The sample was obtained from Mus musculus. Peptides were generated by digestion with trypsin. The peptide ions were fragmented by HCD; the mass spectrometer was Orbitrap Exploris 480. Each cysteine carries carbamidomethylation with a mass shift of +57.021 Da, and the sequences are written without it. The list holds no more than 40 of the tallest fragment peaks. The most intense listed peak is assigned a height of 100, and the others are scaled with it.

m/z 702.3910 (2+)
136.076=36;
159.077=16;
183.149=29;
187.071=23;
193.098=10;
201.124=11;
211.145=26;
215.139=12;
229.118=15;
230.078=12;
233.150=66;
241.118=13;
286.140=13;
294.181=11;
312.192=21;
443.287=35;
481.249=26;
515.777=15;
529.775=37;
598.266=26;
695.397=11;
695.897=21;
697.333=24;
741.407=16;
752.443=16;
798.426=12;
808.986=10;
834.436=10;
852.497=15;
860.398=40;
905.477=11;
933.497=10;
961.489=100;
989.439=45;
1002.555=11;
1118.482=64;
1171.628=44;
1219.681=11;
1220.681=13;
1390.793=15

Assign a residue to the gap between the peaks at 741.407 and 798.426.
That is a gap of 57.019, so it matches glycine (G) (residue mass 57.021).

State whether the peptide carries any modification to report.
Modifications to report: none.

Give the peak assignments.
961.489 b8, 233.150 y2, 1171.628 b10, 529.775 b9++, 136.076 imm Y, 443.287 y4, 183.149 PI-CO internal, 481.249 b4, 211.145 PI internal, 312.192 PIT internal, 741.407 b6, 798.426 b7, 215.139 y2-H2O, 294.181 PIT-H2O internal, 933.497 a8

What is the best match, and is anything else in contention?
1. KHSQFIGYPITL 99%

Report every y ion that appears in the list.
y2 and y4.

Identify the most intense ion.
The ion at m/z 961.489 is b8, corresponding to the first 8 residues (KHSQFIGY), charge 1+.